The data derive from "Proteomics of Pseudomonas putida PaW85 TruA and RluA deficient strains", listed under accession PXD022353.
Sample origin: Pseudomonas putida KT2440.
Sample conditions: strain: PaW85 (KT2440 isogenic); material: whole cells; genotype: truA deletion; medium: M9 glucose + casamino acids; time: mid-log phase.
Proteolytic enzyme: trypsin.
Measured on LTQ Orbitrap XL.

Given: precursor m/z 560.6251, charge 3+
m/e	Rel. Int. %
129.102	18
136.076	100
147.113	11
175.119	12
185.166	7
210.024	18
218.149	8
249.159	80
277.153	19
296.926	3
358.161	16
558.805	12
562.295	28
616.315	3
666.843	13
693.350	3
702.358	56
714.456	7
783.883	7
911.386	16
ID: LYATDSEADLRNIAK (confident)
Modified residues: none | Elemental formula: C72H118N20O26 | Bond coverage: 8 of 14 | Taxon: Pseudomonas putida
Annotation: 147.113 [y1]; 218.149 [y2]; 714.456 [y6]; 558.805 [y10++]; 616.315 [y11++]; 666.843 [y12++]; 702.358 [y13++]; 783.883 [y14++]; 277.153 [b2]; 129.102 [y1-H2O]; 693.350 [y13-H2O++]; 249.159 [a2]; 136.076 [imm. Y]